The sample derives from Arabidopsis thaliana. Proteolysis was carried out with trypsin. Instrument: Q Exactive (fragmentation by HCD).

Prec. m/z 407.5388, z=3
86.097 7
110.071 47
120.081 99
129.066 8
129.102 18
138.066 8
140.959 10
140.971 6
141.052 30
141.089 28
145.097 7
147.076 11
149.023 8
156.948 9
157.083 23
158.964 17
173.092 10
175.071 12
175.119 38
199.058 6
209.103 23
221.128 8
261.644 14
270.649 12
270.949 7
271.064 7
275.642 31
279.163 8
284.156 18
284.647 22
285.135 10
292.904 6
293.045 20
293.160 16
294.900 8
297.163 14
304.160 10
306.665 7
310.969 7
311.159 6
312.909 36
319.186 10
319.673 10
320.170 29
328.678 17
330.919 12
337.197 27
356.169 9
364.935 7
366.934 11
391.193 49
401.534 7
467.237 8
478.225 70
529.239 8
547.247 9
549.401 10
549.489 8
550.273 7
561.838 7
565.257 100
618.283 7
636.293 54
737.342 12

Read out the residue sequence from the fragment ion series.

The precursor sits at m/z 407.5388 with charge 3+, so the neutral mass is 1219.595 Da.

The y ladder begins at 19.018 (water plus a proton) and is read from the C-terminus:
y1 175.119: +156.101 = R
y2 304.160: +129.041 = E
y3 391.193: +87.033 = S
y4 478.225: +87.032 = S
y5 565.257: +87.032 = S
y6 636.293: +71.036 = A
y7 737.342: +101.049 = T
End of the y ladder to MH+: 483.26 = a gap, left open

That gives (483.26 Da)TASSSER; these steps do not settle the rest.

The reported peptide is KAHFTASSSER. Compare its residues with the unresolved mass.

KAHF accounts for the 483.26 gap (calc. 483.259).
Whole peptide: calculated 1219.595 Da, measured 1219.595.

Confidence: secure
Peak assignments: 110.07 = immonium H | 120.08 = immonium F | 145.10 = int TA-CO | 147.08 = int SS-CO | 173.09 = int TA | 175.07 = int SS | 175.12 = y1 | 209.10 = int AH | 284.16 = b5-H2O 2+ | 284.65 = b5-NH3 2+ | 285.14 = int HF | 293.16 = b5 2+ | 304.16 = y2 | 319.19 = b3-H2O | 319.67 = b6-H2O 2+ | 320.17 = b3-NH3 | 328.68 = b6 2+ | 337.20 = b3 | 356.17 = int AHF | 391.19 = y3 | 401.53 = p-H2O 3+ | 467.24 = b4-NH3 | 478.23 = y4 | 547.25 = y5-H2O | 565.26 = y5 | 618.28 = y6-H2O | 636.29 = y6 | 737.34 = y7